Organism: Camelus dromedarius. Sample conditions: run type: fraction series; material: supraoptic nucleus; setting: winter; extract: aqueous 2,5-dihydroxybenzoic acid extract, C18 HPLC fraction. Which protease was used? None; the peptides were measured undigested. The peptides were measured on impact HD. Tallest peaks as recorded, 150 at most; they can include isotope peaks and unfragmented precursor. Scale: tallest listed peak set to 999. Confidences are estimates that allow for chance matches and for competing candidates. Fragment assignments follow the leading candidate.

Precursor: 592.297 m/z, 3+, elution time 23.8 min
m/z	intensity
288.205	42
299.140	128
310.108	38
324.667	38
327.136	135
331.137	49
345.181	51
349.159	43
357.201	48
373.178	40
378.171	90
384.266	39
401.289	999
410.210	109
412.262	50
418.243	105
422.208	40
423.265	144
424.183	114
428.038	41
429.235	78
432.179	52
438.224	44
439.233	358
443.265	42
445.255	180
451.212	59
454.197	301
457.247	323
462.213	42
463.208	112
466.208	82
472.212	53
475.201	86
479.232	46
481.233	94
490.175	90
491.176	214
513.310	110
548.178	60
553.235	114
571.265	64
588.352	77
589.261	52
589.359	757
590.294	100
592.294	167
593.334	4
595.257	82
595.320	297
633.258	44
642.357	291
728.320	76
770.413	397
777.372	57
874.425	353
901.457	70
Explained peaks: 324.67 -> y5^2, 777.37 -> y6, 874.43 -> y7, 412.26 -> b4, 513.31 -> b5, 642.36 -> b6, 357.20 -> b7^2, 770.41 -> b8, 901.46 -> b9, 373.18 -> y3-H2O, 475.20 -> y4-NH3, 592.29 -> p^3, 728.32 -> int. PERTED
ID: RAALTEAGMPERTEDK
Assignment confidence: very strong
Elemental formula: C72H123N23O27S | Monoisotopic mass: 1773.8679 Da | Bonds covered: 8 of 15 | Taxon: Camelus dromedarius | Neutral mass: 1773.869 Da